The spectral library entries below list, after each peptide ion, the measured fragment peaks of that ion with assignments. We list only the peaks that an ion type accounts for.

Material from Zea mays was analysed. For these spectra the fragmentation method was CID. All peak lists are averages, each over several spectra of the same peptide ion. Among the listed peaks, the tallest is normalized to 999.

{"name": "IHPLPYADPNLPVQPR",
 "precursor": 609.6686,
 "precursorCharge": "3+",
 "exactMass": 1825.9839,
 "peaks": [[400.224, 52, "y3"], [460.760, 61, "y8++"], [461.275, 132, "b4"], [499.291, 113, "y4"], [502.755, 71, "b9++"], [542.286, 29, "internal PLPYA"], [558.329, 69, "b5"], [559.775, 72, "b10++"], [596.342, 999, "y5"], [683.852, 51, "y12++"], [709.425, 102, "y6"], [721.392, 60, "b6"], [792.429, 69, "b7"], [823.469, 103, "y7"], [903.487, 44, "y8-NH3"], [907.454, 319, "b8"], [920.521, 89, "y8"], [1118.552, 122, "b10"]]}
Match confidence: secure, 99%